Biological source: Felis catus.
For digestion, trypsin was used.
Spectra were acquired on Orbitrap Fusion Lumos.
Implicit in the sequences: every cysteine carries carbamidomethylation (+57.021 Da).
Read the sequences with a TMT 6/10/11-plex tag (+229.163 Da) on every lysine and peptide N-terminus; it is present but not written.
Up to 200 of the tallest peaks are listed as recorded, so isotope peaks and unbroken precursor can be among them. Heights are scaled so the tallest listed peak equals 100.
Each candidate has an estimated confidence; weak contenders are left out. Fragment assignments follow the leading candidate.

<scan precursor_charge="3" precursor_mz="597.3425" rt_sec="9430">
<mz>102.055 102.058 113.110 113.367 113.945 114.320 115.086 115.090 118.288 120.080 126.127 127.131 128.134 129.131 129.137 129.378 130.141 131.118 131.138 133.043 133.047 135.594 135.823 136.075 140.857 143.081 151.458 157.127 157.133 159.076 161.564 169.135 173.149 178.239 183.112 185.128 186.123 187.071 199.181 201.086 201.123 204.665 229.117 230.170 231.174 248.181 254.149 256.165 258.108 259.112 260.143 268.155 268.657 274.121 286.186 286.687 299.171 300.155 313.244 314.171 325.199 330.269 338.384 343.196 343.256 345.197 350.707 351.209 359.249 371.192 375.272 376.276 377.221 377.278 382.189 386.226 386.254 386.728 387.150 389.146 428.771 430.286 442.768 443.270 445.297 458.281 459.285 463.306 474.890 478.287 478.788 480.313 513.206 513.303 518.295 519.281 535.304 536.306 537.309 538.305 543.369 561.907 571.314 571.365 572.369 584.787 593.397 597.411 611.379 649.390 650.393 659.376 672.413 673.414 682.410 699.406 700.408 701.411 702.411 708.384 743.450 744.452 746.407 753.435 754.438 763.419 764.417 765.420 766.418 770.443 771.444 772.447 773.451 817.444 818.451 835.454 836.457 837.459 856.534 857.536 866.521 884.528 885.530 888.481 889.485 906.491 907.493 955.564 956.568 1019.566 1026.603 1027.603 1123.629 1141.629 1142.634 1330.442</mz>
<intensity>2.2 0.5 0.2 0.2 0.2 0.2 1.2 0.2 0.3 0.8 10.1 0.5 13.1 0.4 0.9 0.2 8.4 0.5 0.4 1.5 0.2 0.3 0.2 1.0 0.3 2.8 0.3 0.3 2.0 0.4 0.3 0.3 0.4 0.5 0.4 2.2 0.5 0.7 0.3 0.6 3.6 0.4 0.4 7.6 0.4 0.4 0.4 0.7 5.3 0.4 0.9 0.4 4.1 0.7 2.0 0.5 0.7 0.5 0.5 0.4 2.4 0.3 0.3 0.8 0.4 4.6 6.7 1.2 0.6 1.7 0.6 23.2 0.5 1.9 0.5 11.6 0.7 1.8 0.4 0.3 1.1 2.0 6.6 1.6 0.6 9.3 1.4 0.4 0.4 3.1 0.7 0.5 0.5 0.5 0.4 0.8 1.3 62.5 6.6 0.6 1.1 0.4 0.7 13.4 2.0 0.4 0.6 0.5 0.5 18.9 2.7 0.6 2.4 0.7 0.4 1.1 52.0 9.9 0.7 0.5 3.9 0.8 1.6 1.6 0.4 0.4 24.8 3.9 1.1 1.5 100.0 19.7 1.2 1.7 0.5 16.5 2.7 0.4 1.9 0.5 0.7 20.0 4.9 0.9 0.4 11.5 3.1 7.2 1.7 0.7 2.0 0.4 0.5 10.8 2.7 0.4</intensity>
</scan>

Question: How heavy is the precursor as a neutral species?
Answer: 1789.006 Da, the result of (m/z minus 1.00728) times 3.

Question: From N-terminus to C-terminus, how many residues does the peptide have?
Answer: 12 residues in total.

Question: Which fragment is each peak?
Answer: 376.276: y1 | 536.306: y2 | 268.657: y2++ | 649.390: y3 | 325.199: y3++ | 764.417: y4 | 835.454: y5 | 906.491: y6 | 1019.566: y7 | 345.197: b1 | 458.281: b2 | 571.365: b3 | 700.408: b4 | 771.444: b5 | 884.528: b6 | 955.564: b7 | 1026.603: b8 | 1141.629: b9 | 359.249: y1-NH3 | 518.295: y2-H2O | 519.281: y2-NH3 | 260.143: y2-NH3++ | 746.407: y4-H2O | 817.444: y5-H2O | 888.481: y6-H2O | 753.435: b5-H2O | 866.521: b6-H2O | 1123.629: b9-H2O | 430.286: a2 | 543.369: a3 | 672.413: a4 | 743.450: a5 | 856.534: a6 | 115.086: AA-CO internal | 143.081: AA internal | 157.133: AI-CO internal | 159.076: AD-CO internal | 185.128: AI internal | 187.071: AD internal | 201.086: EA internal | 201.123: DL-CO internal | 229.117: DL internal | 256.165: AIA internal | 258.108: AAD internal | 274.121: LC internal | 300.155: ADL internal | 314.171: LEA internal | 371.192: IAAD internal | 389.146: DLC internal | 102.055: imm(E) | 133.043: imm(C(cam)) | 230.170: whole tag | 126.127: reporter | 127.131: reporter | 128.134: reporter | 129.131: reporter | 129.137: reporter | 130.141: reporter | 131.138: reporter | 231.174: whole tag 13C | 259.112: AAD internal 13C | 377.278: y1 13C | 459.285: b2 13C | 537.309: y2 13C | 572.369: b3 13C | 650.393: y3 13C | 673.414: a4 13C | 701.411: b4 13C | 702.411: b4 13C2 | 744.452: a5 13C | 754.438: b5-H2O 13C | 765.420: y4 13C | 766.418: y4 13C2 | 772.447: b5 13C | 773.451: b5 13C2 | 818.451: y5-H2O 13C | 836.457: y5 13C | 837.459: y5 13C2 | 857.536: a6 13C | 885.530: b6 13C | 889.485: y6-H2O 13C | 907.493: y6 13C | 956.568: b7 13C | 1027.603: b8 13C | 1142.634: b9 13C

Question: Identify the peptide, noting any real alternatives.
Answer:
1. DILEAIAADLCK (confidence 0.99)

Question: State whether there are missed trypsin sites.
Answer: No site was missed.

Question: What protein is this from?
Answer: Aldehyde dehydrogenase (ALDH3A2, A0ABI7XY13), residues 40 to 51.

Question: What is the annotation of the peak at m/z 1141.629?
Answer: It is b9 at m/z 1141.629: the first 9 residues (DILEAIAAD), charge 1+.